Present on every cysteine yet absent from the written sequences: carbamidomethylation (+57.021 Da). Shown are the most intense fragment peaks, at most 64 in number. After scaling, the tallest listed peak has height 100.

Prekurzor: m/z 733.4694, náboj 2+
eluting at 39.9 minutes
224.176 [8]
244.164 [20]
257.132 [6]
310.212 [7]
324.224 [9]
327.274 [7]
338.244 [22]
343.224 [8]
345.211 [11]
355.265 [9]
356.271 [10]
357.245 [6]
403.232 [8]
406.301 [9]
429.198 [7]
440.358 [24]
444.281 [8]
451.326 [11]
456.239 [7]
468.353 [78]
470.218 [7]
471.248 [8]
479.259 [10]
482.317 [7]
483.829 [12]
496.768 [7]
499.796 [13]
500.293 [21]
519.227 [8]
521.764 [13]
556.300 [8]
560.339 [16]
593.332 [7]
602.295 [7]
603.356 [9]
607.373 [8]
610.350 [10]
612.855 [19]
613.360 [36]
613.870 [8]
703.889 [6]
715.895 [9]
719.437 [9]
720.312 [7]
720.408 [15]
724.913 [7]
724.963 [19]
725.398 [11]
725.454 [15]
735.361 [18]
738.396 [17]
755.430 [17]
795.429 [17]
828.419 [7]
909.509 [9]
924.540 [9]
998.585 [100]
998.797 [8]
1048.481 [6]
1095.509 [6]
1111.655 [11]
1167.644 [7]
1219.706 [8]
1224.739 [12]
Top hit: KLLLPTSIVGSLPK, 0.80
Precursor neutral mass: 1464.924 Da
Assignments: 224.176 b2-H2O, 244.164 y2, 324.224 internal LLP, 327.274 a3, 338.244 b3-NH3, 355.265 b3, 357.245 y3, 440.358 a4, 444.281 y4, 451.326 b4-NH3, 468.353 b4, 499.796 y10 2+, 724.963 precursor-NH3 2+, 998.585 y10, 1111.655 y11, 1224.739 y12

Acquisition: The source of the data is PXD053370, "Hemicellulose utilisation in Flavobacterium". The sample was sourced from Flavobacterium sp. F52. The sample: material: whole cells; medium: minimal A medium with glucose. Proteins were cut into peptides with trypsin. Acquisition was done on Orbitrap Fusion.